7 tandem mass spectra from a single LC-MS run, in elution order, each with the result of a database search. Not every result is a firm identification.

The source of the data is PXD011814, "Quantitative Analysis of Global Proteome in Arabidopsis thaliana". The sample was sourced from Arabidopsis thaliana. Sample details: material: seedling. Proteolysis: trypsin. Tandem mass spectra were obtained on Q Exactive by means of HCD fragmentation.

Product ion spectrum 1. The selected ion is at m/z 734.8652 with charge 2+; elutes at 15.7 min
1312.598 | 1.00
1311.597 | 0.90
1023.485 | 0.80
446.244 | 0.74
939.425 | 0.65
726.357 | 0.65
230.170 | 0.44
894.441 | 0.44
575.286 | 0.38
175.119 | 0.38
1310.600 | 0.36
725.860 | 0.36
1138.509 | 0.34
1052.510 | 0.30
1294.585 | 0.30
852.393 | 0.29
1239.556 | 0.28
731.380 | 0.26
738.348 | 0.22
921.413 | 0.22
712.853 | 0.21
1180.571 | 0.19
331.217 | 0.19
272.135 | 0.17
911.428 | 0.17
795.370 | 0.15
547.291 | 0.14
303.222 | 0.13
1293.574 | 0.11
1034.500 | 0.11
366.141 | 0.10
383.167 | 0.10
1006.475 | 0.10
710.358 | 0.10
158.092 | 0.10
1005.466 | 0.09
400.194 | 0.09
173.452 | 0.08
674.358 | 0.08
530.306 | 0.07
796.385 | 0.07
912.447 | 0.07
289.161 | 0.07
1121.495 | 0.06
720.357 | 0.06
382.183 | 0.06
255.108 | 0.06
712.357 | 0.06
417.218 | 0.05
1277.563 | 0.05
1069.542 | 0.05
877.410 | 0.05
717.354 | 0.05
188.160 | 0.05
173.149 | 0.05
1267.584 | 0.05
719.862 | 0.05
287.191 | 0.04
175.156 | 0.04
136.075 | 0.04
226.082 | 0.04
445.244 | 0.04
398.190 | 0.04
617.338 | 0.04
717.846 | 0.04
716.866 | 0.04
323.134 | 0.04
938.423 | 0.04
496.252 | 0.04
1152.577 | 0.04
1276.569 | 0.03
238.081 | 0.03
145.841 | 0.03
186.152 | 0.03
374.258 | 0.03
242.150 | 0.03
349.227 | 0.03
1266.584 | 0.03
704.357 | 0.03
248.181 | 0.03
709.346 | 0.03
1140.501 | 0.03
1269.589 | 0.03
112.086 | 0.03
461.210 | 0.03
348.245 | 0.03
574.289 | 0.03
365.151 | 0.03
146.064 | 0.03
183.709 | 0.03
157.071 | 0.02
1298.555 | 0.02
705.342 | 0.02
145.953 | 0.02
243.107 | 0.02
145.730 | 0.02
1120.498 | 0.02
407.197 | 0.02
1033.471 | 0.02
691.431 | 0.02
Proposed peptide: (tmt)-TDEYGGSLQNR 0.99
Labelled peaks: 175.12 y1, 289.16 y2, 417.22 y3, 530.31 y4, 617.34 y5, 674.36 y6, 731.38 y7, 894.44 y8, 1023.49 y9, 1138.51 y10, 331.22 b1, 446.24 b2, 575.29 b3, 738.35 b4, 795.37 b5, 852.39 b6, 939.43 b7, 1052.51 b8, 1180.57 b9, 158.09 y1-NH3, 272.14 y2-NH3, 400.19 y3-NH3, 877.41 y8-NH3, 1005.47 y9-H2O, 1120.50 y10-H2O, 1121.50 y10-NH3, 921.41 b7-H2O, 1034.50 b8-H2O, 303.22 a1, 547.29 a3, 710.36 a4, 911.43 a7, 1152.58 a9, 725.86 parent-H2O++, 726.36 parent-NH3++, 242.15 LQ internal, 243.11 QN internal, 112.09 immonium R-NH3, 136.08 immonium Y, 230.17 whole tag, 1006.48 y9-H2O M+1

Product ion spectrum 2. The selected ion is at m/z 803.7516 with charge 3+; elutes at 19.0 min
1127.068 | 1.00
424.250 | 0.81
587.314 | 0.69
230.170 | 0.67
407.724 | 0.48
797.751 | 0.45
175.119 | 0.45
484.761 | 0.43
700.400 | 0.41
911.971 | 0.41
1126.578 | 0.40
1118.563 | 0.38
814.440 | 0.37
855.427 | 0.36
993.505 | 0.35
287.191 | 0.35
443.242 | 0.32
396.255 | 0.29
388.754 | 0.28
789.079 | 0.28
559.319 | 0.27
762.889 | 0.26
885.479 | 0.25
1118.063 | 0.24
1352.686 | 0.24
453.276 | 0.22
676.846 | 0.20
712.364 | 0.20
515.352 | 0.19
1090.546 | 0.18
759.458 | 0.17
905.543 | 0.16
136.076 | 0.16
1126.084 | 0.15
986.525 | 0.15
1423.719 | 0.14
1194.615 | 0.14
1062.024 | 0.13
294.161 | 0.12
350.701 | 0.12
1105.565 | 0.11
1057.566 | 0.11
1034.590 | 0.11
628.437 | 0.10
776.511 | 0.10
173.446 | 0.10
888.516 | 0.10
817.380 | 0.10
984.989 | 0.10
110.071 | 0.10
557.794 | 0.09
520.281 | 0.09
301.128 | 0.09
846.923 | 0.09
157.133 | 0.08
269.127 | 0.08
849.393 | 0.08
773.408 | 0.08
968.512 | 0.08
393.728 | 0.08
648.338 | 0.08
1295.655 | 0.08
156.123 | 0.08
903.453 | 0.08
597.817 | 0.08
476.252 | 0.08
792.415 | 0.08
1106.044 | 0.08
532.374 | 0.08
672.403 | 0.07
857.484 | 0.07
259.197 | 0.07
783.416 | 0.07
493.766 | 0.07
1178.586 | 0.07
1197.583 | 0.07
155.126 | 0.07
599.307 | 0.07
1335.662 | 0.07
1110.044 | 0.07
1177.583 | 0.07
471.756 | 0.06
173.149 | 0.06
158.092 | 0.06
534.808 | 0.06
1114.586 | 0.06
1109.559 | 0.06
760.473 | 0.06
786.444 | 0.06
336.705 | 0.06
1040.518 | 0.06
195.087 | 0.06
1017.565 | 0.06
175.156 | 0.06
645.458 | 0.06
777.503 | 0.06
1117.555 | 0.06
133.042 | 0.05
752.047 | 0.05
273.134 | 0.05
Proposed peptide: (tmt)-GHYLNATAGTC(cam)EEMIK(tmt)R 0.50 / (tmt)-GHYLNATAGTC(cam)EEMLK(tmt)R 0.50
Labelled peaks for the first candidate: 175.12 y1, 532.37 y2, 645.46 y3, 388.75 y4++, 905.54 y5, 453.28 y5++, 1034.59 y6, 1194.62 y7, 597.82 y7++, 1295.66 y8, 648.34 y8++, 1352.69 y9, 676.85 y9++, 1423.72 y10, 712.36 y10++, 762.89 y11++, 855.43 y13++, 911.97 y14++, 993.51 y15++, 1062.02 y16++, 287.19 b1, 424.25 b2, 587.31 b3, 294.16 b3++, 700.40 b4, 350.70 b4++, 814.44 b5, 407.72 b5++, 885.48 b6, 443.24 b6++, 986.53 b7, 493.77 b7++, 1057.57 b8, 1114.59 b9, 557.79 b9++, 817.38 b13++, 1118.06 b16++, 158.09 y1-NH3, 515.35 y2-NH3, 628.44 y3-NH3, 888.52 y5-NH3, 1017.57 y6-NH3, 1177.58 y7-NH3, 1335.66 y9-NH3, 846.92 y13-NH3++, 903.45 y14-NH3++, 984.99 y15-NH3++, 968.51 b7-H2O, 484.76 b7-H2O++, 520.28 b8-H2O++, 599.31 b10-H2O++, 1109.56 b16-NH3++, 259.20 a1, 396.26 a2, 559.32 a3, 672.40 a4, 786.44 a5, 857.48 a6, 797.75 parent-H2O+++, 273.13 HY-CO internal, 301.13 HY internal, 110.07 immonium H, 133.04 immonium C(cam), 136.08 immonium Y, 230.17 whole tag, 1118.56 b16++ M+1, 1178.59 y7-NH3 M+1

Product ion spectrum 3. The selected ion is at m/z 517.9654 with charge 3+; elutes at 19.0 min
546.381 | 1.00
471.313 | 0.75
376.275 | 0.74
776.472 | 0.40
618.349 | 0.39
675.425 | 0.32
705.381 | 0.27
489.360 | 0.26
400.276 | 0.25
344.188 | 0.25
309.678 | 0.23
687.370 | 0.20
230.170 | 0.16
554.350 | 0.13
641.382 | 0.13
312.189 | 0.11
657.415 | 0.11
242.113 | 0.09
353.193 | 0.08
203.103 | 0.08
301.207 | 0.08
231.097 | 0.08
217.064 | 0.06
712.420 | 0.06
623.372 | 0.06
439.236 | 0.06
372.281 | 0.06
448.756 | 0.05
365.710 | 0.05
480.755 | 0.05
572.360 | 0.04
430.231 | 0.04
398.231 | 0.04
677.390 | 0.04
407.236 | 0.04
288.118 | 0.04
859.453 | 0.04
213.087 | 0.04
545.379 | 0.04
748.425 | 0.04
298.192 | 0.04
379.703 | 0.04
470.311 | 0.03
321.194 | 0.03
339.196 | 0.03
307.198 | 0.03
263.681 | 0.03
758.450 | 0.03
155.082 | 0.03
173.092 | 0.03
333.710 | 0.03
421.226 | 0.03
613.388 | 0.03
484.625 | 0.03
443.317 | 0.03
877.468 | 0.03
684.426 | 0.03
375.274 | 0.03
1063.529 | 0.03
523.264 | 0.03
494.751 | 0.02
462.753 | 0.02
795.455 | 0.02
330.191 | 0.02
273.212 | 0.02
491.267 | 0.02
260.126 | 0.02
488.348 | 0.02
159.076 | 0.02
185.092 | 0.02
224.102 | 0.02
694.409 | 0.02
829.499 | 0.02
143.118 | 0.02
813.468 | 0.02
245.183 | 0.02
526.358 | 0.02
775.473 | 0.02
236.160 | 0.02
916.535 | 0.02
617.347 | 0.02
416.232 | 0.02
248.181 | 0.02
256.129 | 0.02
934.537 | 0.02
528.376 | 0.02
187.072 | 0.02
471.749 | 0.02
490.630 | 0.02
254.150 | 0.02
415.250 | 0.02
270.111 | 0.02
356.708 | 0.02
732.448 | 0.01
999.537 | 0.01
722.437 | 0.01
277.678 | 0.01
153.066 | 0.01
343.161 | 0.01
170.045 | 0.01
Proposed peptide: (tmt)-AVAM(ox)SATEGLK(tmt) 0.99
Labelled peaks: 376.28 y1, 489.36 y2, 245.18 y2++, 546.38 y3, 675.43 y4, 776.47 y5, 934.54 y7, 301.21 b1, 400.28 b2, 471.31 b3, 618.35 b4, 705.38 b5, 877.47 b7, 1063.53 b9, 657.42 y4-H2O, 829.50 y6-H2O, 415.25 y6-H2O++, 916.54 y7-H2O, 554.35 b4-CH4SO, 641.38 b5-CH4SO, 687.37 b5-H2O, 712.42 b6-CH4SO, 813.47 b7-CH4SO, 859.45 b7-H2O, 999.54 b9-CH4SO, 273.21 a1, 372.28 a2, 443.32 a3, 677.39 a5, 155.08 AT-H2O internal, 159.08 SA internal, 173.09 AT internal, 187.07 EG internal, 203.10 TE-CO internal, 213.09 TE-H2O internal, 231.10 TE internal, 242.11 SAT-H2O internal, 260.13 SAT internal, 288.12 TEG internal, 230.17 whole tag

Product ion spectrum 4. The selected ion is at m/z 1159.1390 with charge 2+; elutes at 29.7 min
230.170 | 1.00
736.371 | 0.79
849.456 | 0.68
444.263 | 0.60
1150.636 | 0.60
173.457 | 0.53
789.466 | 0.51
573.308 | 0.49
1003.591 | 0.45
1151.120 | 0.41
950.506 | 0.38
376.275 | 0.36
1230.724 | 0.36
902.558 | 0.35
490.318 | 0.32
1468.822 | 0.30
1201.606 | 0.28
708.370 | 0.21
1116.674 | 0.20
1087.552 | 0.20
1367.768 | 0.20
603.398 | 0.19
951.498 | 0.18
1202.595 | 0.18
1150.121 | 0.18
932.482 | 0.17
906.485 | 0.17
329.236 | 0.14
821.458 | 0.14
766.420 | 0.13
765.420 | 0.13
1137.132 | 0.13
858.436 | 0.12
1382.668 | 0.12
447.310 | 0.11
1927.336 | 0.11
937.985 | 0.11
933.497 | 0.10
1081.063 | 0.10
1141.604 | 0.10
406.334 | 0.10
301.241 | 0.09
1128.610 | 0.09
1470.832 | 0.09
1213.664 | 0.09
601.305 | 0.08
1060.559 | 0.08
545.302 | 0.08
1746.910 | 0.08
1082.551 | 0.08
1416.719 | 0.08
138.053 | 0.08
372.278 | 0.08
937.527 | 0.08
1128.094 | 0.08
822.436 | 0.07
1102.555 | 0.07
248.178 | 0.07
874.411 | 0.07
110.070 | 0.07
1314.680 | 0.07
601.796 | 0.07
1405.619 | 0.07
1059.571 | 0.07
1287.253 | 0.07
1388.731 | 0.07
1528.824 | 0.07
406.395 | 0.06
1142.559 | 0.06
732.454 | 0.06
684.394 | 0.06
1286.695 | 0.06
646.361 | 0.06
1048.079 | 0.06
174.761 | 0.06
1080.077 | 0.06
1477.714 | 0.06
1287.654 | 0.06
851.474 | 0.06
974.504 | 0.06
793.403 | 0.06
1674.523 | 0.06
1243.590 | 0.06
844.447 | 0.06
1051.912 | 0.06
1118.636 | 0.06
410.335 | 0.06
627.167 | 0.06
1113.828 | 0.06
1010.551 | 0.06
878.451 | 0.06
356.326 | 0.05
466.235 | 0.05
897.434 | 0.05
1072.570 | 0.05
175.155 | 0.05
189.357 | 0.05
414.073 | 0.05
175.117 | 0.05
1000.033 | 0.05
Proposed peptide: (tmt)-VDEYITHNLTLGEINK(tmt) 0.99
Labelled peaks: 376.28 y1, 490.32 y2, 603.40 y3, 732.45 y4, 789.47 y5, 902.56 y6, 1003.59 y7, 1116.67 y8, 1230.72 y9, 1367.77 y10, 684.39 y10++, 1468.82 y11, 937.53 y14++, 329.24 b1, 444.26 b2, 573.31 b3, 736.37 b4, 849.46 b5, 950.51 b6, 1087.55 b7, 1201.61 b8, 601.31 b8++, 1314.68 b9, 708.37 b10++, 1528.82 b11, 932.48 b6-H2O, 301.24 a1, 821.46 a5, 1059.57 a7, 1286.70 a9, 1150.12 parent-H2O++, 1150.64 parent-NH3++, 110.07 immonium H, 230.17 whole tag

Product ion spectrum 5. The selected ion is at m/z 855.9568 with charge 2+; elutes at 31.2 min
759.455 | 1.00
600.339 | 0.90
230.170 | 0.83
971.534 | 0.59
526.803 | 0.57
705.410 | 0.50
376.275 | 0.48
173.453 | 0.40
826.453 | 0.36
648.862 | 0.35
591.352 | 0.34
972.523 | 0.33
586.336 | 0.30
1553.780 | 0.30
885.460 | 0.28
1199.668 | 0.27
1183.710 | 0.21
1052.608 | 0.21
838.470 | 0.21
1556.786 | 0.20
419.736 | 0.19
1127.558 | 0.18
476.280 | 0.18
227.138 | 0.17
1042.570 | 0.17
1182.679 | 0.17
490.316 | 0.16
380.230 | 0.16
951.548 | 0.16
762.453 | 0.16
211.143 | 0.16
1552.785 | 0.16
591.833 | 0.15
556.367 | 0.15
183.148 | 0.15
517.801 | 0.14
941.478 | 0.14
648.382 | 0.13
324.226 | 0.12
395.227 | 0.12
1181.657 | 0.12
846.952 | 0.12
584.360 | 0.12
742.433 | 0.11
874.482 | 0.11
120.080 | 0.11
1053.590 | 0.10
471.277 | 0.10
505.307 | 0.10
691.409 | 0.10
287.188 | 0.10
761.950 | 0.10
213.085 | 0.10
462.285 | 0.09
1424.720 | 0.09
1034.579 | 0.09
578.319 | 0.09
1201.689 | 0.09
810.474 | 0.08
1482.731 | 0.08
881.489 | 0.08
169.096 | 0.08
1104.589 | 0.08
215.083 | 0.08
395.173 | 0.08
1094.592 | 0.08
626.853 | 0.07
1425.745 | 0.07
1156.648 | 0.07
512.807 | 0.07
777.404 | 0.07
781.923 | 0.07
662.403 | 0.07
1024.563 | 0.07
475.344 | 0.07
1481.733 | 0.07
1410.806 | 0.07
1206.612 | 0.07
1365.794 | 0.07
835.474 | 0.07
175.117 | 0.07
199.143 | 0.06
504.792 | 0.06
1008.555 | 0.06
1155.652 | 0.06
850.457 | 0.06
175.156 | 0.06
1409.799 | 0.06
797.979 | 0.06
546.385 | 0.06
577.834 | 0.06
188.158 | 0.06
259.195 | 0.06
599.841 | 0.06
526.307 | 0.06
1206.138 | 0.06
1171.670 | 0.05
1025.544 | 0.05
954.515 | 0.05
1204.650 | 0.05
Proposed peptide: (tmt)-GPSIWDSFSEK(tmt) 0.90
Labelled peaks: 376.28 y1, 826.45 y5, 941.48 y6, 1127.56 y7, 1424.72 y10, 287.19 b1, 471.28 b3, 584.36 b4, 885.46 b6, 1206.61 b9, 259.20 a1, 556.37 a4, 846.95 parent-H2O++, 120.08 immonium F, 230.17 whole tag

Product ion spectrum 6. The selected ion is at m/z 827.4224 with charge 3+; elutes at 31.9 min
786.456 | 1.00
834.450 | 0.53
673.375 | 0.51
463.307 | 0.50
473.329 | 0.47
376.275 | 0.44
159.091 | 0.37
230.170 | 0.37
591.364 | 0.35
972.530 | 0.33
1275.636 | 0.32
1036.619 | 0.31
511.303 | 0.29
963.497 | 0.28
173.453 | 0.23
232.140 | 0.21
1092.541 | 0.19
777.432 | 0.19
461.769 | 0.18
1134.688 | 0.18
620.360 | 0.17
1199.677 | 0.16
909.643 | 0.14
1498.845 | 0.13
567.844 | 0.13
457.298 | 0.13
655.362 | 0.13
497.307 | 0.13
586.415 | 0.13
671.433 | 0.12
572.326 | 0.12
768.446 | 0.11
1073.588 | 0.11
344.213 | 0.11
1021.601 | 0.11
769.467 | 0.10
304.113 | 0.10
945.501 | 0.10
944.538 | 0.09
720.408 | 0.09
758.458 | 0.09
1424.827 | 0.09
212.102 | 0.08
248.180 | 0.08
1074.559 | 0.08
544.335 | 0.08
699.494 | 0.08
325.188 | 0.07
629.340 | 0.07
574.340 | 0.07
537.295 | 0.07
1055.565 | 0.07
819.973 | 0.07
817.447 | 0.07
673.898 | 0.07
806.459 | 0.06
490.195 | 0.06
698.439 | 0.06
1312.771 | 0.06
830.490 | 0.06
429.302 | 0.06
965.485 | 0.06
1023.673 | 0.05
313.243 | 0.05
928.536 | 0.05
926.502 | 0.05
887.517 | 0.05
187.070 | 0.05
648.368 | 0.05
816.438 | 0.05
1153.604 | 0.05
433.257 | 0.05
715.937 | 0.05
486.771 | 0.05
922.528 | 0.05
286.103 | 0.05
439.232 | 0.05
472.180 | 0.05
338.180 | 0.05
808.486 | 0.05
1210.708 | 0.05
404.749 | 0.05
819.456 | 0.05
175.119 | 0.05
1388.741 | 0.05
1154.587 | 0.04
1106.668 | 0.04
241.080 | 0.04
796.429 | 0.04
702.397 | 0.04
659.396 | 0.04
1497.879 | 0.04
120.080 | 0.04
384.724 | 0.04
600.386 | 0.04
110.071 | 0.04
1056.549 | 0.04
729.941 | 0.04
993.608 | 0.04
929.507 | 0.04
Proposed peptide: (tmt)-DNLTLWTSDLEEGGEQSK(tmt) 0.99
Labelled peaks: 376.28 y1, 463.31 y2, 591.36 y3, 720.41 y4, 777.43 y5, 834.45 y6, 963.50 y7, 1092.54 y8, 572.33 b3, 673.38 b4, 786.46 b5, 972.53 b6, 1073.59 b7, 1275.64 b9, 1388.74 b10, 574.34 y3-NH3, 702.40 y4-H2O, 816.44 y6-H2O, 945.50 y7-H2O, 655.36 b4-H2O, 768.45 b5-H2O, 1055.57 b7-H2O, 1056.55 b7-NH3, 544.34 a3, 758.46 a5, 944.54 a6, 187.07 EG internal, 286.10 TSD-H2O internal, 304.11 TSD internal, 490.20 WTSD internal, 159.09 immonium W, 230.17 whole tag

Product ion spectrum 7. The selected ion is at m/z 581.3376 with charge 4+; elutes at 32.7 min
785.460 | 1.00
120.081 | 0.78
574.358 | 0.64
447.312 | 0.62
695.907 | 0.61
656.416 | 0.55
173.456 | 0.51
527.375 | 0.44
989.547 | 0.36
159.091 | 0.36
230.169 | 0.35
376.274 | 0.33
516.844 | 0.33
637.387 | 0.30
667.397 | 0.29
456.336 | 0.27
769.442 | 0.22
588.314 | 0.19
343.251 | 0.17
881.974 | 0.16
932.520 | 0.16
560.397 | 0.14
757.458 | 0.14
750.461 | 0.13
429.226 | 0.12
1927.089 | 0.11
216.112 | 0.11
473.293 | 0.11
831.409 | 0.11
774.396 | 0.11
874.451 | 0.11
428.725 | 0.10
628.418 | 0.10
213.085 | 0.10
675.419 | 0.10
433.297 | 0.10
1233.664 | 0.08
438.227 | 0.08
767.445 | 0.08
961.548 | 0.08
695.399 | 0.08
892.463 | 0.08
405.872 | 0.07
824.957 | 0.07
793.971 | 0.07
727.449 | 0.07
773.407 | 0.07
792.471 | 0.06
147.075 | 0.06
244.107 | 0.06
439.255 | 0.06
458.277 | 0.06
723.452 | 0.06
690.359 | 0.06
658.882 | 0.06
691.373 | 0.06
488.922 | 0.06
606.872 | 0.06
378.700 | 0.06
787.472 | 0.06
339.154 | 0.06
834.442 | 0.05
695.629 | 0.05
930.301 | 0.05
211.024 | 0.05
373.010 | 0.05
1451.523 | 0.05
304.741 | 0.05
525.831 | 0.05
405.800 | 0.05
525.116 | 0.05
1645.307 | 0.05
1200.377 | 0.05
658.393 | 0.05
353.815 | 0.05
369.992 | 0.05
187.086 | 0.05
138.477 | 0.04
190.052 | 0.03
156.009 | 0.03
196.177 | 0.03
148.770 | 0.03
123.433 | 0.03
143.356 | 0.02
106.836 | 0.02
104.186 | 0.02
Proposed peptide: (tmt)-ILAEEFGWDK(tmt)DLAK(tmt) 0.99
Labelled peaks: 376.27 y1, 447.31 y2, 560.40 y3, 675.42 y4, 516.84 y5++, 574.36 y6++, 667.40 y7++, 695.91 y8++, 769.44 y9++, 343.25 b1, 456.34 b2, 527.38 b3, 656.42 b4, 785.46 b5, 932.52 b6, 989.55 b7, 881.97 b11++, 658.39 y4-NH3, 658.88 y7-NH3++, 824.96 y10-H2O++, 767.45 b5-H2O, 628.42 a4, 961.55 a7, 216.11 GW-CO internal, 244.11 GW internal, 473.29 DK(tmt) internal, 588.31 DK(tmt)D internal, 774.40 WDK(tmt)D internal, 120.08 immonium F, 159.09 immonium W, 230.17 whole tag